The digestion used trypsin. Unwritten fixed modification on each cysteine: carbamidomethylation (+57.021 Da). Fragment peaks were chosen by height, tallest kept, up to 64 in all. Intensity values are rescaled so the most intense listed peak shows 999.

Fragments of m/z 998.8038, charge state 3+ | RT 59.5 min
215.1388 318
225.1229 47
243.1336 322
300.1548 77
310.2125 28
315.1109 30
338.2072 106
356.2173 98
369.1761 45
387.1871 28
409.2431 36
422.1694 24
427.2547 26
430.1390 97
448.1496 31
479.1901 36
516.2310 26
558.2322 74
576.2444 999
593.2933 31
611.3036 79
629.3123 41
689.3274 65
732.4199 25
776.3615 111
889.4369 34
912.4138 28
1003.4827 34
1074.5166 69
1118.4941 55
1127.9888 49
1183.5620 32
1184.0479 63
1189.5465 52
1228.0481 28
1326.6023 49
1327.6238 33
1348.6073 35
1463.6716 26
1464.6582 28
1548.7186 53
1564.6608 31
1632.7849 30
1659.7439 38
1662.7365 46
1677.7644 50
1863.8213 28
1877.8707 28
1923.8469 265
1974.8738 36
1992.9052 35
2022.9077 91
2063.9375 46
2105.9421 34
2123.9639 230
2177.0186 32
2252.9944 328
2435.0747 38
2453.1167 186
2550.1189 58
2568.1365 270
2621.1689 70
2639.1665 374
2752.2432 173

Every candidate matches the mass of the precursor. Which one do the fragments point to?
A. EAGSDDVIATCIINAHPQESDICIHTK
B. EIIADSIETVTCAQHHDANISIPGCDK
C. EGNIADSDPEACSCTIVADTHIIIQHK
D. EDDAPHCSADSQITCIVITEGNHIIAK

The answer is B, EIIADSIETVTCAQHHDANISIPGCDK.

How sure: confident
Ion assignments: 215.1388 (a2) | 225.1229 (b2-H2O) | 243.1336 (b2) | 300.1548 (internal IAD) | 315.1109 (internal PGC) | 338.2072 (b3-H2O) | 356.2173 (b3) | 387.1871 (internal IADS) | 409.2431 (b4-H2O) | 422.1694 (y3) | 427.2547 (b4) | 430.1390 (internal PGCD) | 479.1901 (y4) | 558.2322 (y5-H2O) | 576.2444 (y5) | 611.3036 (b6-H2O) | 629.3123 (b6) | 689.3274 (y6) | 776.3615 (y7) | 889.4369 (y8) | 1003.4827 (y9) | 1074.5166 (y10) | 1118.4941 (y20-NH3²⁺) | 1189.5465 (y11) | 1326.6023 (y12) | 1463.6716 (y13) | 1662.7365 (y15) | 1923.8469 (y17) | 1974.8738 (b18-NH3) | 2022.9077 (y18) | 2105.9421 (b19) | 2123.9639 (y19) | 2252.9944 (y20) | 2435.0747 (y22-H2O) | 2453.1167 (y22) | 2550.1189 (y23-H2O) | 2568.1365 (y23) | 2621.1689 (y24-H2O) | 2639.1665 (y24) | 2752.2432 (y25)